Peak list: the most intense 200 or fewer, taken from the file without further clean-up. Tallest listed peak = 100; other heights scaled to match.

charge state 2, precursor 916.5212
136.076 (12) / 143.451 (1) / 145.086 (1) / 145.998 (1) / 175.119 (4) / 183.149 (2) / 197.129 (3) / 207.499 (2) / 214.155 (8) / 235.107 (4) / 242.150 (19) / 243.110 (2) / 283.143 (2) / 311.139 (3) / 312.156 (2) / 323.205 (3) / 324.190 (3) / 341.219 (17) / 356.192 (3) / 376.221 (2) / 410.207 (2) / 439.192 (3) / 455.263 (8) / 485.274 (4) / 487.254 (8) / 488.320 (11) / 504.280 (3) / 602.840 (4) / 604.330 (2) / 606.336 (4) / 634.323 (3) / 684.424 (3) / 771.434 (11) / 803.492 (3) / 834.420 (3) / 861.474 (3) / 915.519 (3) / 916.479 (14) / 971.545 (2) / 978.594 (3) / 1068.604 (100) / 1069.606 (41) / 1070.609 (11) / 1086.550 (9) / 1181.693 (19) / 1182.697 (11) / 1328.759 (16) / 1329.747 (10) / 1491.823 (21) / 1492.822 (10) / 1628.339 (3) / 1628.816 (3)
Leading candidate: QLVYFLPSLPADLLSR (99%)
Modifications: none
Molecular formula: C87H138N20O23
Calculated mass: 1831.0244 Da
Precursor mass error: +1.9 ppm
Matched intensity: 77%
Cleavages seen: 9 of 15
Protein: Testis-expressed protein 10 (TEX10, Q9NXF1)
Organism: Homo sapiens
Order not shown by the fragments: Q1-L2, S8-L9, P10-D12, L13-S15
Annotated peaks:
136.076  imm(Y)
175.119  y1
214.155  a2
242.150  b2
283.143  internal YF-CO
311.139  internal YF
323.205  b3-H2O
324.190  b3-NH3
341.219  b3
376.221  internal LVY
410.207  internal VYF
487.254  b4-NH3
488.320  y4
504.280  b4
634.323  b5-NH3
771.434  y7
971.545  y9
1068.604  y10
1069.606  y10 13C
1070.609  y10 13C2
1181.693  y11
1182.697  y11 13C
1328.759  y12
1491.823  y13
1492.822  y13 13C

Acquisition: The biological source of the sample is Homo sapiens. Conditions of this sample: run type: fraction series; strain: Hep3B; material: cells; health: hepatocellular carcinoma; method: Q Exactive, data-dependent LC-MS/MS; fraction: fraction 20. Fragmentation type: HCD.